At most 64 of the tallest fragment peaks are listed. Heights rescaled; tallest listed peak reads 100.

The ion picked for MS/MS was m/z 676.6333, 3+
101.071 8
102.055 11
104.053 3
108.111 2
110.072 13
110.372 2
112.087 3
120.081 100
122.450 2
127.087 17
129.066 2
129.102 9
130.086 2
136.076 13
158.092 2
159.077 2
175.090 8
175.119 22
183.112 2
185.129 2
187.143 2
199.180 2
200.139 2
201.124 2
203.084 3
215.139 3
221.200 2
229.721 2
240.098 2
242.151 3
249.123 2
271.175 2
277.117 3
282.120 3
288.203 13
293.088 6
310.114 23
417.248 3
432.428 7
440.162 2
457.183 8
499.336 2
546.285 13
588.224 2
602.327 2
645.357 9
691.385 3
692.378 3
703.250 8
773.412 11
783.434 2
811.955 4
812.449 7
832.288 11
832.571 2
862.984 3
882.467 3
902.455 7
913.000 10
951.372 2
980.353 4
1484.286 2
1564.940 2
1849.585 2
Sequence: [+57.0215]-DHFMDEFFEQVEEIR
P(correct): 0.60
Alternative assignments: DH[+57.0215]FMDEFFEQVEEIR 0.10
Same sequence; the site is what is uncertain.
Identified fragments, assuming the first:
101.071 → imm(Q)
102.055 → imm(E)
104.053 → imm(M)
110.072 → imm(H)
112.087 → imm(R-NH3)
120.081 → imm(F)
158.092 → y1-NH3+
175.119 → y1+
249.123 → EF-CO internal
271.175 → y2-NH3+
277.117 → EF internal
282.120 → a2+
288.203 → y2+
310.114 → b2+
417.248 → y3+
457.183 → b3+
546.285 → y4+
588.224 → b4+
645.357 → y5+
703.250 → b5+
773.412 → y6+
832.288 → b6+
902.455 → y7+

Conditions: Taxonomy: Mus musculus. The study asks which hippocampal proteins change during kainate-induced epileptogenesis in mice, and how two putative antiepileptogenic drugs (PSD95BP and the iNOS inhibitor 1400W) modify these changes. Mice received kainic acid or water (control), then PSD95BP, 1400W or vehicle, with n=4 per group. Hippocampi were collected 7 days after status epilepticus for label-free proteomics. Sample details: strain: C57BL/6J; material: hippocampus; time: 7 days after status epilepticus induction. Digestion of the proteins employed trypsin. MS/MS acquired on Q Exactive.